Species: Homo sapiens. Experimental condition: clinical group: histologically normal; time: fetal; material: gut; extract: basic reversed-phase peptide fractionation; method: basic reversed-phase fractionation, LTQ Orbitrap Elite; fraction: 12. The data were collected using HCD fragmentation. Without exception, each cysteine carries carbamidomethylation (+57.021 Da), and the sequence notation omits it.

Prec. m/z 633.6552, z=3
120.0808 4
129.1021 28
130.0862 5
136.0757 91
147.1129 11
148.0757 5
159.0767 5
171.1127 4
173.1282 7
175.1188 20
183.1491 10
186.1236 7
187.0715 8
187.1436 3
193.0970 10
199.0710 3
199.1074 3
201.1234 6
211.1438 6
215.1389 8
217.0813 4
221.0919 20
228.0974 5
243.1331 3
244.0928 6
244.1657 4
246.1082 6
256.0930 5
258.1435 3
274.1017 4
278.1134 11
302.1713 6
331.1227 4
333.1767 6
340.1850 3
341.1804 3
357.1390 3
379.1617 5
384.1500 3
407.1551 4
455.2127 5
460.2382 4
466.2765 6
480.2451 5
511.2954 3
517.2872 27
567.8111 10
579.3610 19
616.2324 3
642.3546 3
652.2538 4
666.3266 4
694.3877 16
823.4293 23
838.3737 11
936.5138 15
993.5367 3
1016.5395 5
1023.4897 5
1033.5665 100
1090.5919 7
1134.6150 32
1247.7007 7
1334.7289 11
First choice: YGGESASITPLEDLYKR [99%]
Molecular formula: C84H131N21O29
Theoretical neutral mass: 1897.9422 Da
Bond coverage: 13 of 16
Observed mass: 1897.944 Da
Explained peaks:
136.0757: imm(Y)
159.0767: int SA
171.1127: int TP-CO
173.1282: int SI-CO
175.1188: y1
183.1491: int PL-CO
187.0715: int GE
187.1436: int IT-CO
193.0970: a2
199.0710: int ES-H2O
199.1074: int TP
201.1234: int SI
211.1438: int PL
215.1389: int IT
217.0813: int ES
221.0919: b2
228.0974: int SAS-H2O
243.1331: int LE
244.0928: int GGE
246.1082: int SAS
256.0930: int GES-H2O
274.1017: int GES
278.1134: b3
302.1713: int SIT
331.1227: int GGES
340.1850: int PLE
379.1617: a4
407.1551: b4
455.2127: int PLED
466.2765: y3
517.2872: y8++
567.8111: y9++
579.3610: y4
652.2538: b7
694.3877: y5
823.4293: y6
936.5138: y7
1016.5395: y8-NH3
1033.5665: y8
1134.6150: y9
1247.7007: y10
1334.7289: y11